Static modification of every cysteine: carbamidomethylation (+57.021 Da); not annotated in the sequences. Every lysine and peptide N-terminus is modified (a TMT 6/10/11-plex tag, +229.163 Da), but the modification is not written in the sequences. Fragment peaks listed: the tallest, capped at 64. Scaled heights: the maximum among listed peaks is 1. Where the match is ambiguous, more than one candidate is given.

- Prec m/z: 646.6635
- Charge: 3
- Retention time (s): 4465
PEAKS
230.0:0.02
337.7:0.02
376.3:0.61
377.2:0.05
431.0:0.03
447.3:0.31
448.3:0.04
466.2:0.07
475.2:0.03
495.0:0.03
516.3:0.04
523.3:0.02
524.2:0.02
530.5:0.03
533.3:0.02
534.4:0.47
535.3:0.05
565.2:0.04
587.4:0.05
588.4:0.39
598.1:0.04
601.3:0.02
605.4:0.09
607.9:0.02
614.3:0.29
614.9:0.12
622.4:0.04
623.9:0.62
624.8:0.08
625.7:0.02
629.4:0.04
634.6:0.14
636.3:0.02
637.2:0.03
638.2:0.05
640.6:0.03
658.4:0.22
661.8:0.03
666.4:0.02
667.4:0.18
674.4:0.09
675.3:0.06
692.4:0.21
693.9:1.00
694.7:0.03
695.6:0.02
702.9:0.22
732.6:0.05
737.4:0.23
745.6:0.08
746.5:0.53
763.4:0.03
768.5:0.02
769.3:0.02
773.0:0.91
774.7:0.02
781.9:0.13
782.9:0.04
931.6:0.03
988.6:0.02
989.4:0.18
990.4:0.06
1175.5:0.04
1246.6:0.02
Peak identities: y1 376.3, y1 M+1 377.2, y2 447.3, y2 M+1 448.3, y7 2+ 475.2, y3-H2O 516.3, y3 534.4, y3 M+1 535.3, y4-H2O 587.4, b7 2+ 588.4, y4 605.4, b8-H2O 2+ 614.9, b8 2+ 623.9, b9-H2O 2+ 658.4, b9 2+ 667.4, y5-H2O 674.4, y5 692.4, b10-H2O 2+ 693.9, b10 2+ 702.9, b11-H2O 2+ 737.4, b11 2+ 746.5, y6 763.4, b12-H2O 2+ 773.0, b12 2+ or y12-H2O 2+ 781.9, y7-H2O 931.6, b6 989.4, b6 M+1 990.4, b7 1175.5, b8 1246.6
Likeliest peptide: QSDDWQWASASAK
Reliability: 99%
Mods: only the fixed ones
Formula: C80[13C]8H130N20[15N]2O27
Theoretical neutral mass: 1936.9685 Da
Precursor error: +0.1 ppm
Matched intensity: 82%
Organism: Homo sapiens

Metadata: The sample was taken from Homo sapiens. Sample conditions: fraction: 2. The digestion used trypsin. The measurements used Orbitrap Fusion Lumos as the mass spectrometer and CID for fragmentation. Fragment tolerance: 0.5 m/z.